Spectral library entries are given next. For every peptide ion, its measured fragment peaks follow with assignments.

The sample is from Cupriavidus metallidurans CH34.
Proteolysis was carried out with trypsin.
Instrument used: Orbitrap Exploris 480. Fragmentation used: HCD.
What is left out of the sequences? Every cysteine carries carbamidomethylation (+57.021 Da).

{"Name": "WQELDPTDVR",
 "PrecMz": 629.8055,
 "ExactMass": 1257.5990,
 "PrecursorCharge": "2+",
 "peaks": [[131.12, 9], [132.08, 4], [136.08, 7], [143.08, 13], [147.11, 6], [159.09, 30, "Imm-W"], [169.10, 5], [169.13, 16], [170.06, 24], [172.12, 14], [173.09, 9], [175.12, 21, "y1"], [187.07, 4], [187.09, 3], [199.18, 5], [201.09, 8], [204.11, 9], [214.12, 6], [217.14, 100], [225.12, 4], [227.18, 3], [242.15, 12], [245.13, 61], [246.09, 4], [274.19, 29, "y2"], [296.20, 5], [298.12, 8, "b2-17"], [303.18, 40], [315.15, 3, "b2"], [330.13, 4], [358.22, 9], [389.24, 4], [415.19, 5], [418.21, 7], [442.71, 13], [451.74, 9], [488.31, 3], [491.74, 4], [514.25, 6], [531.29, 15], [548.32, 18], [587.31, 39, "y5"], [642.35, 3], [660.33, 3], [702.35, 4, "y6"], [704.39, 4], [717.35, 13], [718.43, 21], [774.37, 83], [789.46, 21], [805.43, 5], [815.42, 6, "y7"], [884.43, 9], [885.41, 28], [902.44, 54], [918.50, 16], [942.53, 4], [944.47, 12, "y8"], [980.49, 5], [1015.51, 40], [1047.53, 8], [1055.50, 8, "y9-17"], [1118.59, 4], [1128.60, 4]]}
Conf.: 0.99

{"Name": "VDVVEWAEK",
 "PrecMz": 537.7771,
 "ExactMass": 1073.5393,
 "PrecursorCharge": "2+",
 "peaks": [[113.07, 11], [120.08, 34], [129.07, 6], [129.10, 73, "y1-18"], [129.11, 7], [130.09, 14, "y1-17"], [133.06, 12], [136.08, 100], [136.09, 7], [141.07, 9], [141.10, 11], [143.12, 25], [147.04, 7], [147.11, 24, "y1"], [157.13, 11], [158.09, 14], [159.08, 8], [159.09, 12, "Imm-W"], [169.06, 6], [169.10, 22], [169.13, 6], [171.11, 12], [171.15, 7], [173.13, 57], [175.12, 45], [185.09, 8], [185.13, 13], [185.16, 30], [186.09, 27], [187.11, 17, "a2"], [200.14, 6], [201.12, 36], [212.10, 7], [213.09, 7], [215.10, 22, "b2"], [221.09, 10], [229.12, 13], [240.13, 7], [258.14, 7, "y2-18"], [262.15, 6], [267.11, 7], [272.13, 7], [276.16, 6, "y2"], [314.17, 8, "b3"], [347.19, 12, "y3"], [442.28, 9], [443.23, 9], [519.26, 6], [520.26, 12], [533.27, 18, "y4"], [628.38, 9], [629.38, 10], [662.31, 13, "y5"], [760.43, 31], [761.40, 23, "y6"], [774.43, 9], [775.42, 12], [810.45, 10], [829.42, 7], [860.45, 11, "y7"], [873.52, 13], [874.48, 7], [903.48, 6], [911.53, 53]]}
Conf.: 0.99

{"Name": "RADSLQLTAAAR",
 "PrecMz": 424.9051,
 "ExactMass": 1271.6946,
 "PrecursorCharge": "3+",
 "peaks": [[143.08, 7, "int. AA"], [145.10, 10, "int. TA-28"], [157.11, 4, "y1-18"], [158.09, 13, "y1-17"], [173.09, 7, "int. TA"], [175.12, 38, "y1"], [187.14, 17, "int. LT-28"], [191.12, 5], [196.14, 4], [197.13, 9, "int. LT-18"], [211.12, 3, "b2-17"], [214.15, 3], [215.11, 17], [215.14, 5, "int. LT"], [228.15, 3, "b2"], [229.13, 13, "y2-17"], [244.13, 5, "int. TAA"], [245.14, 4, "y5^2+"], [245.17, 4], [246.16, 12, "y2"], [249.14, 3], [258.15, 9], [268.17, 4], [272.15, 5, "b5^2+"], [300.17, 12, "y3-17"], [317.19, 35, "y3"], [343.17, 32, "b3"], [347.70, 4], [351.20, 4], [356.71, 4, "y7-18^2+"], [361.20, 3], [371.20, 4, "y4-17"], [388.17, 4], [388.23, 61, "y4"], [402.21, 10, "a4"], [412.19, 13, "b4-18"], [430.13, 3], [430.20, 100, "b4"], [445.25, 6], [471.27, 4, "y5-18"], [472.25, 3, "y5-17"], [489.28, 98, "y5"], [498.26, 3], [499.26, 5], [515.29, 42, "a5"], [525.28, 5, "b5-18"], [543.29, 78, "b5"], [543.40, 3], [560.32, 25], [584.35, 16, "y6-18"], [595.30, 4], [602.36, 60, "y6"], [634.29, 9], [643.35, 19, "a6"], [654.33, 4, "b6-17"], [671.35, 77, "b6"], [695.39, 9], [712.41, 3, "y7-18"], [713.40, 12, "y7-17"], [730.42, 12, "y7"], [739.41, 4], [756.43, 11, "a7"], [767.41, 3, "b7-17"], [784.43, 8, "b7"]]}
Conf.: 0.99